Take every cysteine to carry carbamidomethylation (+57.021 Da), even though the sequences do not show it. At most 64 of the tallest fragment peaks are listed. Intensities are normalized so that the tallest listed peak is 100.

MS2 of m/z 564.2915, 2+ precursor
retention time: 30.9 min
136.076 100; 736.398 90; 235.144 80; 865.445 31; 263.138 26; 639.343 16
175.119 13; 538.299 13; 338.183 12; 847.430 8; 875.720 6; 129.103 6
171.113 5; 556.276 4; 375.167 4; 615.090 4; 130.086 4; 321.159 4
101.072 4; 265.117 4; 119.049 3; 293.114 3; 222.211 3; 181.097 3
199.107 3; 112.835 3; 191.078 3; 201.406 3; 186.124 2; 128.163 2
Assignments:
175.119: y(1)
338.183: y(2)
538.299: y(4)
639.343: y(5)
736.398: y(6)
865.445: y(7)
263.138: b(2)
321.159: y(2)-NH3
847.430: y(7)-H2O
235.144: a(2)
171.113: int. PT-CO
181.097: int. PT-H2O
199.107: int. PT
265.117: int. YE-CO
293.114: int. YE
136.076: imm. Y
Sequence: VYEPTTVYR
Estimated confidence: confident, 99%
Modifications: none | Chemical formula: C52H78N12O16 | Theoretical neutral mass: 1126.5659 Da | Precursor error: +2.3 ppm | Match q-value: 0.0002

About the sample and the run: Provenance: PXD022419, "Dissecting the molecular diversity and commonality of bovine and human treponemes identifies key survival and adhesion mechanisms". Conditions of this sample: organism: Treponema pedis; material: cell pellet. Protein cleavage by trypsin. For these measurements the instrument was Q Exactive.